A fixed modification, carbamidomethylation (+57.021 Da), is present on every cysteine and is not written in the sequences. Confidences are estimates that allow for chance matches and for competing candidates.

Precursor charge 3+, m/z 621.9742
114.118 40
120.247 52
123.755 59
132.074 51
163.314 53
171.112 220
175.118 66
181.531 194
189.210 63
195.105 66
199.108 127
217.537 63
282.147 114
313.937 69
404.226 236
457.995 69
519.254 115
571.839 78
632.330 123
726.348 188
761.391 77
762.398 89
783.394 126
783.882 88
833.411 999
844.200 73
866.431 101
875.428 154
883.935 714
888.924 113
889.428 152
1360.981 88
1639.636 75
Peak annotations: 175.118 = y(1)+; 404.226 = y(3)+; 519.254 = y(4)+; 632.330 = y(5)+; 761.391 = y(6)+; 726.348 = y(11)++; 833.411 = y(13)++; 883.935 = y(14)++; 199.108 = b(2)+; 875.428 = y(14)-NH3++; 282.147 = b(3)-H2O+; 171.112 = a(2)+
Assignment: PTTIEREFEELDTQR
Chance of being right: 0.99
Mods: none | Molecular formula: C79H126N22O30 | Error: -0.1 ppm | Intensity explained: 64% | Backbone bonds with an ion: 8 of 14 | Measured neutral mass: 1862.901 Da

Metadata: Species sampled: Homo sapiens. Experimental condition: strain: HAP1; material: cells; genotype: ADO knockout, transfected with JUNB-FLAG plasmid; health: chronic myelogenous leukemia derived cell line; treatment: non-targeting control siRNA; dose: 25 nM siRNA; medium: IMDM; extract: JUNB-FLAG immunoprecipitation (Flag-Trap), Arg-C digest. The peptide ions were fragmented by HCD; the mass spectrometer was Orbitrap Eclipse.